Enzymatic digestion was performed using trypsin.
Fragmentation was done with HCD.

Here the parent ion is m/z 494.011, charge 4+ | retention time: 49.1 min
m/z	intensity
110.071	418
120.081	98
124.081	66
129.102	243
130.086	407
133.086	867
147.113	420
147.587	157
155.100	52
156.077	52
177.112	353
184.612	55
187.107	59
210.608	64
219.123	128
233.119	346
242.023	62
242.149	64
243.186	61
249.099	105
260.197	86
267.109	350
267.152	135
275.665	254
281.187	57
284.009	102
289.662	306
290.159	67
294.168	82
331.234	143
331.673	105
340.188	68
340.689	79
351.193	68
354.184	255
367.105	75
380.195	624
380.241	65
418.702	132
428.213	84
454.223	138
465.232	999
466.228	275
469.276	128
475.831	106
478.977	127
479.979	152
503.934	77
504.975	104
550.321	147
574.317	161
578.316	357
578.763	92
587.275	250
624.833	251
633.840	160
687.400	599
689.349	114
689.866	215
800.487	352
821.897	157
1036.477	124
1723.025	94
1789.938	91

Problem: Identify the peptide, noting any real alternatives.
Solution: RHGNLEEAEHLLQDAIK
Confidence: 99%
Alternatives: n/a

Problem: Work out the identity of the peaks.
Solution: 147.113 = y1; 260.197 = y2; 331.234 = y3; 574.317 = y5; 687.400 = y6; 800.487 = y7; 469.276 = y8++; 633.840 = y11++; 294.168 = b2; 147.587 = b2++; 351.193 = b3; 465.232 = b4; 233.119 = b4++; 578.316 = b5; 289.662 = b5++; 354.184 = b6++; 418.702 = b7++; 454.223 = b8++; 1036.477 = b9; 587.275 = b10++; 821.897 = b14++; 129.102 = y1-H2O; 130.086 = y1-NH3; 624.833 = y11-H2O++; 689.349 = b6-H2O; 578.763 = b10-NH3++; 550.321 = a5; 242.149 = internal-LQ; 249.099 = internal-EH-H2O; 267.109 = internal-EH; 380.195 = internal-EHL; 428.213 = internal-LQDA; 110.071 = imm. H

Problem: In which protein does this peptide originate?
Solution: Pre-mRNA-processing factor 39 (PRPF39, Q86UA1), residues 467 to 483.

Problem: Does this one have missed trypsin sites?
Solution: The enzyme failed to cut after R1, giving a count of 1.

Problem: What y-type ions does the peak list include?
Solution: y1, y2, y3, y5, y6, y7, y8 and y11.

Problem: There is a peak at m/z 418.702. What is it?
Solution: Identity of m/z 418.702: b7++ - the first 7 residues (RHGNLEE), charge 2+.